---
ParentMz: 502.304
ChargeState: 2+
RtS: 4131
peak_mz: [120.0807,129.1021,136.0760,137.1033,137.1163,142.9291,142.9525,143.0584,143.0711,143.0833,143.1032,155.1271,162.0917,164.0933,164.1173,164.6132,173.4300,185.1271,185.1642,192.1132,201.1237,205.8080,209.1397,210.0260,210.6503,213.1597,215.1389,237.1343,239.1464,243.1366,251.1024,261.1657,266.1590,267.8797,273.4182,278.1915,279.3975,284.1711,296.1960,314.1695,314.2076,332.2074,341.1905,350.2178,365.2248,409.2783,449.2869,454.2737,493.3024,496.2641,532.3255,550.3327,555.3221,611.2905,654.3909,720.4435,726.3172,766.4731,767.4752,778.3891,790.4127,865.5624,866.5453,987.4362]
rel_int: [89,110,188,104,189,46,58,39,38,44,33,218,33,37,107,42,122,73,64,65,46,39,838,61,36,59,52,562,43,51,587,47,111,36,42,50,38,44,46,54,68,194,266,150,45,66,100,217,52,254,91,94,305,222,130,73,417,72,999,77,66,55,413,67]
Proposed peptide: HVLVTLGEK(+8) (99%)
Mods: a heavy SILAC label on K9
Molecular formula: C39[13C]6H78N10[15N]2O13
Calculated mass: 1002.5953 Da
Intensity explained: 57%
Bond coverage: 8 of 8
Organism: Homo sapiens
Precursor neutral mass: 1002.593 Da
Residues the ladder does not order: none
Matched peaks: 767.4752: y7, 209.1397: a2, 237.1343: b2, 866.5453: y8, 555.3221: y5, 341.1905: y3, 155.1271: y1, 454.2737: y4, 137.1163: y1-H2O, 350.2178: b3, 654.3909: y6, 266.1590: y2-H2O, 449.2869: b4, 550.3327: b5, 532.3255: b5-H2O, 720.4435: b7, 314.2076: int(LVT), 185.1642: int(VL-CO), 213.1597: int(VL), 493.3024: prec-H2O^2+, 215.1389: int(TL), 201.1237: int(VT), 296.1960: int(LVT-H2O), 284.1711: y2

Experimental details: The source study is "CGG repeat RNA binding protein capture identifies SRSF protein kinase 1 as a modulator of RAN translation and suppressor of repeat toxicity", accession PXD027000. Derived from Homo sapiens. Sample details: strain: HEK293T; material: cells; extract: FLAG pull-down of PP7-tagged RNA. For digestion, trypsin was used. Instrument: Orbitrap Fusion; fragmentation: HCD.